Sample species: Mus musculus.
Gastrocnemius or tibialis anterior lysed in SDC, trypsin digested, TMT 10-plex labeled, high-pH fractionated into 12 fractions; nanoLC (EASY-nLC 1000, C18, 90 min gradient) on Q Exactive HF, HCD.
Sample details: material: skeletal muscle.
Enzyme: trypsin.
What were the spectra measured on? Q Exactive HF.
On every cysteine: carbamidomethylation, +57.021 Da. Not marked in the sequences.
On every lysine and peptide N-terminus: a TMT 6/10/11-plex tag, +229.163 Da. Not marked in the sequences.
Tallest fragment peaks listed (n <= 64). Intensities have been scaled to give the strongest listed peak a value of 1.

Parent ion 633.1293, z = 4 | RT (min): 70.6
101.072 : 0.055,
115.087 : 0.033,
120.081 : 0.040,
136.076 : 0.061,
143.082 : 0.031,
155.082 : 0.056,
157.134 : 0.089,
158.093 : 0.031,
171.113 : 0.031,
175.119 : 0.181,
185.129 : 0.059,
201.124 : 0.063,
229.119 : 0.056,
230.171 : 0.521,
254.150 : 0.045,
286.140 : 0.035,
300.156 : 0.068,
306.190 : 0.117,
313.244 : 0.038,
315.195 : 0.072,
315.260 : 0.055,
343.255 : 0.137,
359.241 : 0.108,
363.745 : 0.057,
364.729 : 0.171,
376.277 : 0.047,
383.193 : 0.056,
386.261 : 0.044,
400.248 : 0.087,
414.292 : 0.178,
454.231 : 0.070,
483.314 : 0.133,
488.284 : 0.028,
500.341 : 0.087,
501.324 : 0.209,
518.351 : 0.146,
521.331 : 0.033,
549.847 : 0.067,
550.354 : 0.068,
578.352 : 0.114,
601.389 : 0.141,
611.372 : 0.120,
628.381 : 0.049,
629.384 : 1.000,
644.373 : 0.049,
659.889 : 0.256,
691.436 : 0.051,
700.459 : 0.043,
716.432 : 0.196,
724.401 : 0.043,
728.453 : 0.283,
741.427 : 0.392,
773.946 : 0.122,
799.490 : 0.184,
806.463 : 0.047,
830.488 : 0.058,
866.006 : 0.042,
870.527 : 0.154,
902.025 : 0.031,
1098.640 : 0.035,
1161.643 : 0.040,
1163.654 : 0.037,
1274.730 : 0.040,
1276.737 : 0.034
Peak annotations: 175.119 -> y1, 359.241 -> y3, 488.284 -> y4, 644.373 -> y6, 741.427 -> y7, 549.847 -> y8^2, 659.889 -> y10^2, 716.432 -> y11^2, 773.946 -> y12^2, 830.488 -> y13^2, 866.006 -> y14^2, 343.255 -> b1, 414.292 -> b2, 501.324 -> b3, 629.384 -> b4, 728.453 -> b5, 799.490 -> b6, 870.527 -> b7, 1098.640 -> b9, 158.093 -> y1-NH3, 724.401 -> y7-NH3, 483.314 -> b3-H2O, 611.372 -> b4-H2O, 315.260 -> a1, 601.389 -> a4, 700.459 -> a5, 115.087 -> int(AA-CO), 143.082 -> int(AA), 155.082 -> int(PG), 157.134 -> int(AL-CO), 171.113 -> int(VA), 185.129 -> int(AL), 201.124 -> int(LD-CO), 229.119 -> int(LD), 254.150 -> int(PGV), 286.140 -> int(DLG), 300.156 -> int(ALD), 383.193 -> int(PGVE), 454.231 -> int(PGVEA), 521.331 -> int(YK), 578.352 -> int(GYK), 691.436 -> int(LGYK), 101.072 -> imm Q, 136.076 -> imm Y, 230.171 -> intact tag, 550.354 -> y8^2+i
Proposed peptide: IASQVAALDLGYKPGVEAIR
Assignment confidence: firm, 99%
Next best: none in contention
Molecular formula: C109[13C]8H195N27[15N]2O32; Precursor mass error: +5.9 ppm; Backbone bonds with an ion: 16 of 19; From protein: NADH-ubiquinone oxidoreductase 75 kDa subunit, mitochondrial (Ndufs1, Q91VD9); Order taken from the database: G11-Y12, G15-V16, A18-I19